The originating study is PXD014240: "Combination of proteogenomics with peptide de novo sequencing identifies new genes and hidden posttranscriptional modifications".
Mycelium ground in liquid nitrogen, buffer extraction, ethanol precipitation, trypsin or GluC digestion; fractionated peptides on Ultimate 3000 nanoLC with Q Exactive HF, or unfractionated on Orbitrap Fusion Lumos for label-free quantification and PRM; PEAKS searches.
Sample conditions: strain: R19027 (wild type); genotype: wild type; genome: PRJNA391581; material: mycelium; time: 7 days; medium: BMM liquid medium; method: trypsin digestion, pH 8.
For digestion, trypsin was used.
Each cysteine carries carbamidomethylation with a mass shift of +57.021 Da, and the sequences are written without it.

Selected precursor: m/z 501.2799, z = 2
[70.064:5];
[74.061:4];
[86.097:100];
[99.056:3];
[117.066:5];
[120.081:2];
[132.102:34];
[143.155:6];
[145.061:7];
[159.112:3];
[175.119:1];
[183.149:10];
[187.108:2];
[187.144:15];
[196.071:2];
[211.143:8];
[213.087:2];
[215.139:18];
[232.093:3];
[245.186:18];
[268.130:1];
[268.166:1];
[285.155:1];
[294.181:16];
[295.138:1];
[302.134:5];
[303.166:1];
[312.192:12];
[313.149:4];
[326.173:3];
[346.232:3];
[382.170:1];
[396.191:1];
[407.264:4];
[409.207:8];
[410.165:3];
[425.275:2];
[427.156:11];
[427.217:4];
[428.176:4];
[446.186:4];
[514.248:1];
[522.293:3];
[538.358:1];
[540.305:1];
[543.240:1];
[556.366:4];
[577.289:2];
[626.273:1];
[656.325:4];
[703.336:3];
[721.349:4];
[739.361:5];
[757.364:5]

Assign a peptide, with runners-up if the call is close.
GSSVDPITLL
P(correct): 99%
Other possibilities: none in contention

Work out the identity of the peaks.
132.102 y1 | 245.186 y2 | 346.232 y3 | 556.366 y5 | 145.061 b2 | 232.093 b3 | 446.186 b5 | 543.240 b6 | 656.325 b7 | 757.364 b8 | 538.358 y5-18 | 313.149 b4-18 | 428.176 b5-18 | 739.361 b8-18 | 117.066 a2 | 159.112 SV-28 internal | 183.149 PI-28 internal | 187.108 SV internal | 187.144 IT-28 internal | 211.143 PI internal | 213.087 DP internal | 215.139 IT internal | 294.181 PIT-18 internal | 302.134 SVD internal | 312.192 PIT internal | 326.173 DPI internal | 425.275 PITL internal | 427.217 DPIT internal | 70.064 Imm-P | 74.061 Imm-T | 86.097 Imm-L/I